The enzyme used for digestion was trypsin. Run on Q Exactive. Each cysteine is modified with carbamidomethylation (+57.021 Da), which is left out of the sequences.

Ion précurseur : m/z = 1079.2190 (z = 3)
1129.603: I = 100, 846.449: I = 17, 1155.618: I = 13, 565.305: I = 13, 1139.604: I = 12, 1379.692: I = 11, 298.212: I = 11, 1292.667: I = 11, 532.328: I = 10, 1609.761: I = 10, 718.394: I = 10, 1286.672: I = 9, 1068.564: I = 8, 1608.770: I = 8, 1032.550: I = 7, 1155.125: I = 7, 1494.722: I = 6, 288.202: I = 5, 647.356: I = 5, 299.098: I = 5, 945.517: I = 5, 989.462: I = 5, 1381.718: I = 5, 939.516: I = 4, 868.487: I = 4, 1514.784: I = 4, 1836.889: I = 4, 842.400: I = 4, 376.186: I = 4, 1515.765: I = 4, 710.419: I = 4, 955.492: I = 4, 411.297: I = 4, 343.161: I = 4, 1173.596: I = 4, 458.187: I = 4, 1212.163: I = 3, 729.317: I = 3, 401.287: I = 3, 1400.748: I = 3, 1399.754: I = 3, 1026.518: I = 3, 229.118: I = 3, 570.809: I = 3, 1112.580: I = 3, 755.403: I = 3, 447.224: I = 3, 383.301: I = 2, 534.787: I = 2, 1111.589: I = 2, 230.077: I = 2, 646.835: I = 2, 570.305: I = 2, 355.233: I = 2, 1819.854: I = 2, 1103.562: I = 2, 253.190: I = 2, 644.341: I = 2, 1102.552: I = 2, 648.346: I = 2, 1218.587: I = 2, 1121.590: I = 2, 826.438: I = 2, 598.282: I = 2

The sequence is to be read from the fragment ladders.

Precursor m/z 1079.2190, charge 3+, neutral mass 3234.635 Da.

Reading from the C-terminal end, the y series starts at water plus a proton (19.018):
y2 288.202: +269.184 = a gap that fits L/I + R (order open)
y3 401.287: +113.085 = L/I
y4 532.328: +131.041 = M
y5 647.356: +115.028 = D
y6 718.394: +71.038 = A
y7 846.449: +128.055 = Q
y8 945.517: +99.068 = V
y9 1032.550: +87.033 = S
y10 1129.603: +97.053 = P
y11 1292.667: +163.064 = Y
y12 1379.692: +87.025 = S
y13 1494.722: +115.030 = D
y14 1608.770: +114.048 = N
y16 1836.889: +228.119 = a gap that fits D + L/I, or E + V (order open)
Last y ion to whole peptide (MH+): 1398.75 = a stretch that the mass alone does not identify

b ions: N-terminus first, starting mass one proton (1.007):
b 298.212: +297.205 = a stretch that the mass alone does not identify
b 411.297: +113.085 = L/I
b 710.419: +299.122 = a stretch that the mass alone does not identify
b 868.487: +158.068 = a gap that fits A + S, or G + T (order open)
b 939.516: +71.029 = A
b 1068.564: +129.048 = E
b 1139.604: +71.040 = A
b 1286.672: +147.068 = F
b 1399.754: +113.082 = L/I
b 1514.784: +115.030 = D

b 1514.784 plus y 1608.770 differs from the neutral mass plus two protons by 113.10 = L/I

The steps fix <gap 297.205>L<gap 299.122><gap 158.068>AEAFLDLNDSYPSVQADML<gap 269.184>, where a mass stands for residues that they leave open. Mass does not tell L from I, so L stands for either.

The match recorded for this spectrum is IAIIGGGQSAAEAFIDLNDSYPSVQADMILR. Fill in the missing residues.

297.205 = IAI (calculated 297.205)
299.122 = GGGQ (calculated 299.123)
158.068 = SA (calculated 158.069)
269.184 = LR (calculated 269.185)
The whole peptide comes to 3234.623 Da, against 3234.635 measured.

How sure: 0.99
Ions assigned:
y10: 1129.603
y7: 846.449
y10^2: 565.305
b13: 1139.604
y12: 1379.692
b3: 298.212
y11: 1292.667
y4: 532.328
y14+i: 1609.761
y6: 718.394
b14: 1286.672
b12: 1068.564
y14: 1608.770
y9: 1032.550
y13: 1494.722
y2: 288.202
y5: 647.356
y8: 945.517
b11: 939.516
b10: 868.487
b16: 1514.784
y16: 1836.889
FID internal: 376.186
b8: 710.419
b4: 411.297
DLN internal: 343.161
DLND internal: 458.187
y3: 401.287
b15+i: 1400.748
b15: 1399.754
ID internal: 229.118
y10-NH3: 1112.580
AFID internal: 447.224
a4: 383.301
y10-H2O: 1111.589
ND internal: 230.077
y11^2: 646.835
AIIG internal: 355.233
y16-NH3: 1819.854
b13-H2O: 1121.590
PSVQAD internal: 598.282